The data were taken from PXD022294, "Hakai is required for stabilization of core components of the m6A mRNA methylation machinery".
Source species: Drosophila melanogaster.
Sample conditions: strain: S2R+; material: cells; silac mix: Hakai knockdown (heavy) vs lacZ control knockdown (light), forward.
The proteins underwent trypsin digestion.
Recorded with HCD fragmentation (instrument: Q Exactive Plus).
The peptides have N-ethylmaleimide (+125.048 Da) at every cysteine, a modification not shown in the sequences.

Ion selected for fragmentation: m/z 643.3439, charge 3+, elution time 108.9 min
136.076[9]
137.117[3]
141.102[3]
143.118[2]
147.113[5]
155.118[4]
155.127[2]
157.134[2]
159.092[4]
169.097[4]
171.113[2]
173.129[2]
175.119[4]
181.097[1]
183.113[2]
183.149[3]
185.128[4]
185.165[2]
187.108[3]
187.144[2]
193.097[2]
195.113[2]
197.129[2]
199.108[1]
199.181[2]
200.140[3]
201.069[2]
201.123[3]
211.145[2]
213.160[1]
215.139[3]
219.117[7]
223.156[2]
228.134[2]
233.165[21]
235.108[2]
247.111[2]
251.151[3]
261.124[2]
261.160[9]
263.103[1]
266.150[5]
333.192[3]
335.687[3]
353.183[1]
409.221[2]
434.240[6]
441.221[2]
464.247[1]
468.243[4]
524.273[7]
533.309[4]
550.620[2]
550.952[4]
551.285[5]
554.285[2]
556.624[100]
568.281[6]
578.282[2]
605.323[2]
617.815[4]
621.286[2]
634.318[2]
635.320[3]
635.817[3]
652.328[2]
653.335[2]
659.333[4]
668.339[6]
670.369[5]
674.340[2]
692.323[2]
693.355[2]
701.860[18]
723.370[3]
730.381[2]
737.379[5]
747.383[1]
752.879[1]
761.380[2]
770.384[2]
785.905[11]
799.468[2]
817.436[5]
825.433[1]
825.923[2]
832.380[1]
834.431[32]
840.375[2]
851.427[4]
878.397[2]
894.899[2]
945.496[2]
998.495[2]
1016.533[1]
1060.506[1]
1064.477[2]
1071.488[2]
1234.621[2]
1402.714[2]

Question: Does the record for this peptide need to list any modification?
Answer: No modification to report.

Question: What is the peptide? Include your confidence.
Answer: FLPPAPTSTAQFHVTWK
Confidence in the match: 0.99

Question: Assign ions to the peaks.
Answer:
- y15³⁺, 556.624
- y15²⁺, 834.431
- a2, 233.165
- y12²⁺, 701.860
- y14²⁺, 785.905
- b2, 261.160
- y14³⁺, 524.273
- y3, 434.240
- y6, 817.436
- y5, 670.369
- internal-PPAPTS, 551.285
- y1, 147.113
- internal-PPA, 266.150
- y13²⁺, 737.379
- imm. W, 159.092
- y4, 533.309
- y5²⁺, 335.687
- y2, 333.192
- y7, 945.496
- y11²⁺, 653.335
- y15-NH3²⁺, 825.923
- y12, 1402.714
- y6²⁺, 409.221
- y15-H2O²⁺, 825.433
- y8, 1016.533
- y7-H2O²⁺, 464.247